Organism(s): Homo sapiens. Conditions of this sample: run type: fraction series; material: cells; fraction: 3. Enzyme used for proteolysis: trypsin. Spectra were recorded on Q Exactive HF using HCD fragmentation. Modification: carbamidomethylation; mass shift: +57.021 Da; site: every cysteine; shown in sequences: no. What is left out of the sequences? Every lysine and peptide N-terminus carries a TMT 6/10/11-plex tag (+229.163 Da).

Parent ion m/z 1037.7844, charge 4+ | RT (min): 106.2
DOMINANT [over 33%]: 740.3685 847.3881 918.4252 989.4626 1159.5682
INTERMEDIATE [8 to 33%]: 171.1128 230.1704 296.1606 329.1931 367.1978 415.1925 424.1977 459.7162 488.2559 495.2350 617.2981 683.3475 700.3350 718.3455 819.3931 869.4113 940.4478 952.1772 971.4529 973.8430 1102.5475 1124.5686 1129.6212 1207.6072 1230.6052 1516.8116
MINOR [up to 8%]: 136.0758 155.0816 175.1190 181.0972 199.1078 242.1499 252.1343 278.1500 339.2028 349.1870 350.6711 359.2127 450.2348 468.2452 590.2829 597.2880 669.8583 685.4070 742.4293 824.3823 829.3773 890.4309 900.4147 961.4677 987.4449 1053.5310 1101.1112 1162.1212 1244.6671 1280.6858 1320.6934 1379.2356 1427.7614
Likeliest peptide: EEETEAAIGAPPTATEGPETKPVLM[Oxidation]ALAEGPGAEGPR
ID confidence: high, 99%
Not ruled out: none found
Error: +1.2 ppm
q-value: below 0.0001
Source protein: Transcription intermediary factor 1-beta (TRIM28, Q13263)
Measured neutral mass: 4147.108 Da
Assigned peaks:
m/z 175.1190: y1
m/z 329.1931: y3
m/z 683.3475: y7
m/z 740.3685: y8
m/z 869.4113: y9
m/z 940.4478: y10
m/z 1053.5310: y11
m/z 1124.5686: y12
m/z 359.2127: b1
m/z 488.2559: b2
m/z 617.2981: b3
m/z 718.3455: b4
m/z 847.3881: b5
m/z 918.4252: b6
m/z 989.4626: b7
m/z 1102.5475: b8
m/z 1159.5682: b9
m/z 1230.6052: b10
m/z 1207.6072: y13-CH4SO
m/z 1320.6934: y14-CH4SO
m/z 1516.8116: y16-CH4SO
m/z 700.3350: b4-H2O
m/z 829.3773: b5-H2O
m/z 900.4147: b6-H2O
m/z 971.4529: b7-H2O
m/z 819.3931: a5
m/z 890.4309: a6
m/z 961.4677: a7
m/z 155.0816: int. GP
m/z 171.1128: int. IG
m/z 181.0972: int. PT-H2O
m/z 199.1078: int. PT
m/z 242.1499: int. AIG
m/z 278.1500: int. PPT-H2O
m/z 296.1606: int. PPT
m/z 339.2028: int. IGAP
m/z 367.1978: int. APPT
m/z 468.2452: int. PPTAT
m/z 597.2880: int. PPTATE
m/z 685.4070: int. PETK
m/z 230.1704: tag ion